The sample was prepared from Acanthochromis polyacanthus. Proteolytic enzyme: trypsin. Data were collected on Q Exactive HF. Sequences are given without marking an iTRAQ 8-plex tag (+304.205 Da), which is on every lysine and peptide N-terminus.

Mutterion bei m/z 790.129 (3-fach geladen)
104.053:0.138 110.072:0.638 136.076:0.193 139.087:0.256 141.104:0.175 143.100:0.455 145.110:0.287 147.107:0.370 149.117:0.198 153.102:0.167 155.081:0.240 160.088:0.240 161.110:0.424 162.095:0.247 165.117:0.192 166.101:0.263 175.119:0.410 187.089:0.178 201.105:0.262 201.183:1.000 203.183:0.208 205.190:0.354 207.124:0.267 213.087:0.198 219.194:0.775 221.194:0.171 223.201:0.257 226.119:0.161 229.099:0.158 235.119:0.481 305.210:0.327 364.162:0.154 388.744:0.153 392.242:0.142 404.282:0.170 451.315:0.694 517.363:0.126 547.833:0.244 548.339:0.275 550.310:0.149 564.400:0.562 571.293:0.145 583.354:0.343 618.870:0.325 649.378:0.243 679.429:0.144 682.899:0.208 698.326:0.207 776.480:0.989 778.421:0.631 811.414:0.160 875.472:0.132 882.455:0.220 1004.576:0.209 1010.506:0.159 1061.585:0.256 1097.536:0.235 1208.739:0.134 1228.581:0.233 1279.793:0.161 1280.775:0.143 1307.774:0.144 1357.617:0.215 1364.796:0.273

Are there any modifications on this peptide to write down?
No modifications to list.

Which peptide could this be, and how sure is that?
SRPPAPLAAAAGPMPDLK
Est. probability: 0.99
Runners-up: none

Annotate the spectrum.
mz,ion
104.053,immonium M
226.119,AGP internal
305.210,intact tag
388.744,y4(2+)
392.242,b1
451.315,y1
547.833,b8(2+)
548.339,b2
564.400,y2
583.354,b9(2+)
618.870,b10(2+)
679.429,y3
682.899,b12(2+)
776.480,y4
1004.576,y6
1061.585,y7
1307.774,b11
1364.796,b12

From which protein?
Microtubule-associated protein (A0A3Q1GZZ7), residues 169 to 186 (other genes whose proteins hold it: 5).